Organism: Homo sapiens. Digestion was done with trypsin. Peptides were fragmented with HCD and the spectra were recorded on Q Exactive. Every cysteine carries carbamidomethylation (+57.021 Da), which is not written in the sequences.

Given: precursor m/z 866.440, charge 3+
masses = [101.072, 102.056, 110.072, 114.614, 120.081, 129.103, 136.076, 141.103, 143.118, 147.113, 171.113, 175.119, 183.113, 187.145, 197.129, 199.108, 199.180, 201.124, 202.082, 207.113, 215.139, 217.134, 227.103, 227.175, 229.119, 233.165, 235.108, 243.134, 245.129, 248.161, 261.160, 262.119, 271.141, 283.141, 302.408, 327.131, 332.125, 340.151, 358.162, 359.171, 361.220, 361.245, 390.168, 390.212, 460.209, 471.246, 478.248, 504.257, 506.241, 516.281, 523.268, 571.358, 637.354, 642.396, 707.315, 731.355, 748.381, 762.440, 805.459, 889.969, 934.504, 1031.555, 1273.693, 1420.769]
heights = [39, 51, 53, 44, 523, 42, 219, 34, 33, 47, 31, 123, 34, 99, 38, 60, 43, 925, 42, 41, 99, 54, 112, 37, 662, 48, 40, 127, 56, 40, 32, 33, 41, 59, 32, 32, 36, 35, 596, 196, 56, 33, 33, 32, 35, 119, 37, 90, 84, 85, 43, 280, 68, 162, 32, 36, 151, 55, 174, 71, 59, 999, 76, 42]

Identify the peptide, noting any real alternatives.
1. DLELFSNPFNFK[GG]PEYAPISVR (99%)

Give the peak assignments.
175.12,y1+
361.22,y3+
571.36,y5+
642.40,y6+
805.46,y7+
934.50,y8+
1031.56,y9+
516.28,y9++
1273.69,y10+
637.35,y10++
1420.77,y11+
889.97,y14++
229.12,b2+
358.16,b3+
471.25,b4+
340.15,b3-H2O+
201.12,a2+
199.11,internal PE-CO
202.08,internal SN
207.11,internal FS-CO
215.14,internal LE-CO
217.13,internal PF-CO
227.10,internal PE
233.17,internal LF-CO
235.11,internal FS
243.13,internal LE
245.13,internal PF
261.16,internal LF
262.12,internal FN
359.17,internal NPF
390.17,internal PEY
390.21,internal FK[GG]
504.26,internal NFK[GG]
506.24,internal PFNF
748.38,internal PFNFK[GG]
102.06,E immonium
120.08,F immonium
136.08,Y immonium

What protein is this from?
EPM2A-interacting protein 1 (EPM2AIP1, Q7L775), residues 484 to 504.

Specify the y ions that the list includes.
y1, y3, y5, y6, y7, y8, y9, y10, y11 and y14.

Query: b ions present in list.
b2, b3 and b4.